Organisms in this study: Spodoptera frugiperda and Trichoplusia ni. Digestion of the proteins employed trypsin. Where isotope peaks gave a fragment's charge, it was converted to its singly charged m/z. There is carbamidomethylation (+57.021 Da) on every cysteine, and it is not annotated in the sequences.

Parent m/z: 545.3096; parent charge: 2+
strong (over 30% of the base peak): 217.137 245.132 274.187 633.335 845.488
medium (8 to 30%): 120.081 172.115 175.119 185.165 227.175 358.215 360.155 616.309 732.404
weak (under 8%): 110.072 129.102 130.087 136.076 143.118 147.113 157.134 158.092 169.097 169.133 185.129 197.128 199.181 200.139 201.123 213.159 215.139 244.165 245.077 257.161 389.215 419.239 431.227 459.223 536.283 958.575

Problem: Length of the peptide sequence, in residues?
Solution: The peptide has 9 residues.

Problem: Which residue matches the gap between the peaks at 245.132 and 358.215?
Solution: The residue matching the gap of 113.083 is leucine or isoleucine (L/I), residue mass 113.084.

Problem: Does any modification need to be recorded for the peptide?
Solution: No, there is none to report.

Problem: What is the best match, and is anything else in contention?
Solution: MLLVPFDVR - 0.99

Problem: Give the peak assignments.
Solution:
- 120.081: imm(F)
- 158.092: y1-17
- 169.133: VP-28 internal
- 175.119: y1
- 185.165: LV-28 internal
- 197.128: VP internal
- 199.181: LL-28 internal
- 213.159: LV internal
- 217.137: a2
- 227.175: LL internal
- 245.132: b2
- 257.161: y2-17
- 274.187: y2
- 358.215: b3
- 360.155: PFD internal
- 389.215: y3
- 459.223: VPFD internal
- 536.283: y4
- 616.309: y5-17
- 633.335: y5
- 732.404: y6
- 845.488: y7
- 958.575: y8